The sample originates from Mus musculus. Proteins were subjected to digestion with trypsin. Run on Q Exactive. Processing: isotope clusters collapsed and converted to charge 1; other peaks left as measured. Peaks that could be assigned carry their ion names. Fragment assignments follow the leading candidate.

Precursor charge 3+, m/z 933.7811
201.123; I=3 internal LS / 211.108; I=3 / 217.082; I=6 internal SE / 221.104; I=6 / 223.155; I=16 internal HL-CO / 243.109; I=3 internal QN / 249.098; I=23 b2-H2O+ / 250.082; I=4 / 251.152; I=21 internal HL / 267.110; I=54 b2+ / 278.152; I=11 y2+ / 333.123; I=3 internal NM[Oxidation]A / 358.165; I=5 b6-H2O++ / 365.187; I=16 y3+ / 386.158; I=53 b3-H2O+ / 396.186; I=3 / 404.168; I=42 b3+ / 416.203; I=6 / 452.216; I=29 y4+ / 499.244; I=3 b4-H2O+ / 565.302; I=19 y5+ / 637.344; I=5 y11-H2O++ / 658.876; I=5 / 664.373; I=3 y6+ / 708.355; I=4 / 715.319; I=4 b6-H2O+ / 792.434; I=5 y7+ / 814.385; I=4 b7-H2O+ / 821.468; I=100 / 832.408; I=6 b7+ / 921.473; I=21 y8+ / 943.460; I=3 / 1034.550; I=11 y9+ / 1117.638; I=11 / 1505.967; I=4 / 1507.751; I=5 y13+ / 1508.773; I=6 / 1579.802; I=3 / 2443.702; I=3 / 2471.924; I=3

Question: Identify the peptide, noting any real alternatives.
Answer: EHHLSEVQNM[Oxidation]ASEEKLEQVLSSMK
ID confidence: 0.99